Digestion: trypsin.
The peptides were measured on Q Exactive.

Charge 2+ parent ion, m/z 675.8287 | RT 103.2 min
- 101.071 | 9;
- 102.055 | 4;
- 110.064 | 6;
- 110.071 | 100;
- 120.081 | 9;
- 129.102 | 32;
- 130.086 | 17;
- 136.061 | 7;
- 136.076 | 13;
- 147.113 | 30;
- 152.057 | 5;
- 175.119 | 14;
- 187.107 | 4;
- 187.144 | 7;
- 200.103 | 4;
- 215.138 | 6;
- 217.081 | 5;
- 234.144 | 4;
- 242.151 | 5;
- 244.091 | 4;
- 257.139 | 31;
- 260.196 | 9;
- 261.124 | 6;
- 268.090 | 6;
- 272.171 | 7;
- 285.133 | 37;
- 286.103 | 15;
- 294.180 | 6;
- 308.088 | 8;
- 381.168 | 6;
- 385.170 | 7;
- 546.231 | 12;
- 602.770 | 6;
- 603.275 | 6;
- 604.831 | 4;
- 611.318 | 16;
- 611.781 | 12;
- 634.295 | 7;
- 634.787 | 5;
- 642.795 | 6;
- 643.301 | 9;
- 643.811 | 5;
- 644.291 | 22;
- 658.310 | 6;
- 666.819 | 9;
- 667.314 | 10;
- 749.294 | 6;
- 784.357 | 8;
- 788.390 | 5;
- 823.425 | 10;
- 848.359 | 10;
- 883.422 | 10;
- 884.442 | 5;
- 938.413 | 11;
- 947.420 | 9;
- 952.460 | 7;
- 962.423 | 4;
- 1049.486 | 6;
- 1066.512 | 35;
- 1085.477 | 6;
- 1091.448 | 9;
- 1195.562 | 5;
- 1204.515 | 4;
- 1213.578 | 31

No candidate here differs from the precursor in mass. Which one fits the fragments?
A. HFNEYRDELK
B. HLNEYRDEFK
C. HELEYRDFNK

Select A (HFNEYRDELK). Matched b and y ions by option: 12 for A, 5 for B and 4 for C.

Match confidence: 99%
Peak annotations:
110.071 → imm(H)
285.133 → b2
1066.512 → y8
129.102 → y1-H2O
257.139 → a2
1213.578 → y9
147.113 → y1
130.086 → y1-NH3
136.076 → imm(Y)
546.231 → b8++
667.314 → precursor-NH3++
823.425 → y6
666.819 → precursor-H2O++
120.081 → imm(F)
260.196 → y2
1091.448 → b8
952.460 → y7
603.275 → b9++ iso1
602.770 → b9++
381.168 → b3-H2O
1049.486 → y8-NH3
1195.562 → y9-H2O
962.423 → b7
244.091 → NE internal
1204.515 → b9
102.055 → imm(E)